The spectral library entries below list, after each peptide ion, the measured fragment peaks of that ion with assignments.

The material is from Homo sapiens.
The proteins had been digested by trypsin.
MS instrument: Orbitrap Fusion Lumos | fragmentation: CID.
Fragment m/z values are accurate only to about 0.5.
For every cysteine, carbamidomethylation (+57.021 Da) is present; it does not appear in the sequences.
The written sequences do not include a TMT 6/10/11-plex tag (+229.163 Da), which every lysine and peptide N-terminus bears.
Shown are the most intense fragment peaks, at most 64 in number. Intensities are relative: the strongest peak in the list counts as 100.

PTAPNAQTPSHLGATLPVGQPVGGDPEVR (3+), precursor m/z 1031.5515
mz=499.4 int=8 "b3+"
mz=500.4 int=47 "y4+"
mz=501.3 int=20 "y4+ isotope"
mz=652.9 int=9
mz=657.7 int=8
mz=666.6 int=24 "b11++"
mz=667.4 int=7
mz=723.1 int=17
mz=723.8 int=10
mz=751.7 int=11 "b13++"
mz=752.4 int=8
mz=787.3 int=23 "b14++"
mz=788.0 int=7
mz=815.8 int=6
mz=828.4 int=14 "y8+ or b15-H2O++"
mz=829.0 int=49
mz=829.7 int=18
mz=837.9 int=21
mz=838.8 int=7
mz=871.4 int=7
mz=872.3 int=7
mz=880.7 int=7
mz=885.3 int=57 "b16-H2O++"
mz=886.1 int=36
mz=894.3 int=40 "b16++"
mz=895.0 int=20
mz=909.6 int=9 "b7+"
mz=910.6 int=5 "b7+ isotope"
mz=925.6 int=27 "y9+"
mz=926.5 int=16 "y9+ isotope"
mz=927.5 int=5
mz=992.5 int=12 "b18++ or b8-H2O+"
mz=993.1 int=9
mz=1010.6 int=16 "b8+"
mz=1011.6 int=11 "b8+ isotope"
mz=1012.7 int=8
mz=1085.0 int=23 "b20++"
mz=1085.7 int=33
mz=1110.6 int=8 "y11+"
mz=1111.6 int=11
mz=1183.7 int=8
mz=1289.0 int=16
mz=1289.8 int=6
mz=1297.7 int=47 "y26++ or b25++"
mz=1298.3 int=100
mz=1299.3 int=8
mz=1306.8 int=57 "y13+"
mz=1307.8 int=87
mz=1308.7 int=42
mz=1332.8 int=8
mz=1333.9 int=6
mz=1411.3 int=12
mz=1419.8 int=7 "y14+"
mz=1420.8 int=8
mz=1433.4 int=7
mz=1460.8 int=12
mz=1520.8 int=7 "y15+"
mz=1521.9 int=8
mz=1649.0 int=8 "y17+"
mz=1649.9 int=16
mz=1650.9 int=14
mz=1763.0 int=6
mz=1788.0 int=6
mz=1789.0 int=7
Chance of being right: 0.99

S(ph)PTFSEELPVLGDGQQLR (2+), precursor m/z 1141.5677
mz=397.2 int=4 "b1+"
mz=577.4 int=2
mz=601.4 int=13 "y5+"
mz=602.4 int=5 "y5+ isotope"
mz=698.4 int=1
mz=724.3 int=2 "b4-H2O+"
mz=742.5 int=1
mz=773.4 int=3 "y7+"
mz=774.4 int=1 "y7+ isotope"
mz=886.6 int=2 "y8+"
mz=887.6 int=2 "y8+ isotope"
mz=991.9 int=1
mz=1029.6 int=5
mz=1071.2 int=1
mz=1075.2 int=1
mz=1082.6 int=10 "y10+"
mz=1083.9 int=23
mz=1084.7 int=4
mz=1087.5 int=3 "b7+"
mz=1088.5 int=2 "b7+ isotope"
mz=1093.1 int=100
mz=1094.1 int=4
mz=1095.0 int=1
mz=1102.2 int=12
mz=1103.6 int=2
mz=1109.0 int=1
mz=1111.1 int=1
mz=1120.0 int=1
mz=1121.2 int=2
mz=1124.1 int=4
mz=1182.5 int=1
mz=1195.7 int=4 "y11+"
mz=1196.7 int=4
mz=1200.6 int=6 "b8+"
mz=1201.6 int=6
mz=1324.8 int=1
mz=1325.8 int=2
mz=1396.7 int=1 "b10+"
mz=1397.7 int=2
mz=1413.0 int=2
mz=1453.7 int=1
mz=1454.8 int=3
mz=1509.8 int=1 "b11+"
mz=1510.8 int=2
mz=1540.9 int=3 "y14+"
mz=1541.8 int=6
mz=1583.8 int=1 "b13-H3PO4+"
mz=1584.9 int=4
mz=1664.8 int=2
mz=1681.9 int=4 "b13+"
mz=1682.8 int=9
mz=1688.9 int=3
mz=1869.0 int=3 "y17-NH3+"
mz=1886.0 int=2 "y17+"
mz=1887.0 int=19
mz=1888.0 int=1
Chance of being right: 0.99

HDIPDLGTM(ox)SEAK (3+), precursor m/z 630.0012
mz=376.3 int=43 "y1+"
mz=396.8 int=7
mz=404.3 int=5 "b5++"
mz=405.8 int=11 "y5++"
mz=446.4 int=5
mz=447.4 int=100 "y2+"
mz=448.4 int=5 "y2+ isotope"
mz=456.3 int=10 "y6++"
mz=460.8 int=9 "b6++"
mz=466.6 int=4
mz=475.8 int=19 "y7-H2O++"
mz=476.4 int=3
mz=482.3 int=7 "b2+"
mz=484.7 int=8 "y7++"
mz=489.4 int=7 "b7++"
mz=530.9 int=23 "b8-H2O++"
mz=532.3 int=16 "y8-H2O++"
mz=539.9 int=14 "b8++"
mz=541.4 int=15 "y8++"
mz=555.3 int=4
mz=558.4 int=4 "y3-H2O+"
mz=576.5 int=31 "y3+"
mz=578.9 int=8
mz=591.5 int=4
mz=594.3 int=3
mz=595.4 int=57 "b3+"
mz=596.6 int=10
mz=600.2 int=9
mz=602.8 int=25
mz=603.5 int=4
mz=604.4 int=46 "b9-H2O++"
mz=606.0 int=54
mz=608.7 int=20
mz=609.4 int=10
mz=610.1 int=5
mz=612.1 int=6
mz=613.4 int=44 "b9++"
mz=615.7 int=4
mz=618.1 int=73
mz=621.1 int=5
mz=624.1 int=7
mz=638.5 int=22 "y10-H2O++"
mz=645.5 int=5 "y4-H2O+"
mz=647.6 int=54 "y10++"
mz=656.9 int=18 "b10++"
mz=663.5 int=57 "y4+"
mz=664.5 int=4
mz=694.9 int=4
mz=703.6 int=7
mz=707.5 int=5
mz=712.5 int=43 "b11-H2O++"
mz=721.5 int=95 "b11++"
mz=748.0 int=8 "b12-H2O++"
mz=757.0 int=52 "b12++"
mz=783.6 int=4
mz=807.6 int=19 "b5+"
mz=810.5 int=14 "y5+"
mz=829.4 int=3
mz=920.5 int=25 "b6+"
mz=921.5 int=3 "b6+ isotope"
mz=968.6 int=6 "y7+"
mz=977.6 int=14 "b7+"
mz=1060.7 int=4
mz=1078.6 int=10 "b8+"
Chance of being right: 0.99